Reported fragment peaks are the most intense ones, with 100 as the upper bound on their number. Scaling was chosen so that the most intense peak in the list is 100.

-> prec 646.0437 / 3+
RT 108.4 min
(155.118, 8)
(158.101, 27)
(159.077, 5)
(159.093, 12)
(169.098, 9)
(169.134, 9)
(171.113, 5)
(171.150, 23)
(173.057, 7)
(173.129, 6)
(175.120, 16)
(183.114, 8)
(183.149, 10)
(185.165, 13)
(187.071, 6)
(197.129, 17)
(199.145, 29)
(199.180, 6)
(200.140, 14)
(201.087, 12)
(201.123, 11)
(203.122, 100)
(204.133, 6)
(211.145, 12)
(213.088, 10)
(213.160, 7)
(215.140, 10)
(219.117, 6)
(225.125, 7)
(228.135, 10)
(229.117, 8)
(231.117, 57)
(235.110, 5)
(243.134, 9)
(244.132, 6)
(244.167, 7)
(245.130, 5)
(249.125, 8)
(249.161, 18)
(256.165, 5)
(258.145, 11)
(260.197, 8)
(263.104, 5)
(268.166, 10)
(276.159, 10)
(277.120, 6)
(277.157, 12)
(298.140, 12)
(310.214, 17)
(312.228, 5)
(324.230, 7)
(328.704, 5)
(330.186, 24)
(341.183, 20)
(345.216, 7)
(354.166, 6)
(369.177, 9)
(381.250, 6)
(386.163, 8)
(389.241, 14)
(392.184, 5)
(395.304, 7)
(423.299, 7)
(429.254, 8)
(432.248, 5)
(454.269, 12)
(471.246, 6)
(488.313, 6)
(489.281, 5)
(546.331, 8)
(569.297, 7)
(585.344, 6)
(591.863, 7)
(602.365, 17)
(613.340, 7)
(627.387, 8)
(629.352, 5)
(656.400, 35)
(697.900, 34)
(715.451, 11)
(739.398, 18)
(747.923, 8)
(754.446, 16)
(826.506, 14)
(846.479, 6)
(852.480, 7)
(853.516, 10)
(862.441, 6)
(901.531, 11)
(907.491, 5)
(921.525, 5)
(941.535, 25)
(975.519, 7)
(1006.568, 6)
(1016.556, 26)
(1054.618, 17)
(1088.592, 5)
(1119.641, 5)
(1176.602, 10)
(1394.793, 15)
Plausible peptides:
1. MVVVLPDKIDGLPAVLEK	99%
Modified residues: none
Calculated mass: 1935.1115 Da
Precursor mass error: -1.1 ppm
Bonds covered: 12 of 17
Residues whose order the peaks leave open: M1-V2, P6-D7, G11-L12, P13-A14, E17-K18
Peak identities:
* 203.122 = a2
* 231.117 = b2
* 258.145 = y2-H2O
* 268.166 = internal GLP
* 276.159 = y2
* 310.214 = internal VLP
* 312.228 = internal VVL
* 328.704 = y6 2+
* 330.186 = b3
* 341.183 = internal PDK
* 381.250 = internal LPAV
* 389.241 = y3
* 429.254 = b4
* 454.269 = internal LPDK
* 488.313 = y4
* 569.297 = internal PDKID
* 591.863 = y11 2+
* 656.400 = y6
* 697.900 = y13 2+
* 754.446 = y14 2+
* 826.506 = y8
* 853.516 = y16 2+
* 941.535 = y9
* 1054.618 = y10
* 1394.793 = y13
Probably co-isolated: YLDWILLNSR (2+, m/z 646.86): y1 175.120, b2 277.157, b3 392.184, y4 489.281, y5 602.365, y6 715.451, y7 901.531, y8 1016.556

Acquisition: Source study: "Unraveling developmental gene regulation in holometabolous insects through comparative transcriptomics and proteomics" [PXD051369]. The sample was taken from Bombyx mori. Experimental condition: material: whole animal; time: pupa, day 3 post-pupation; stage: pupa. The proteins had been digested by trypsin. Instrument: Orbitrap Exploris 480 (fragmentation by HCD).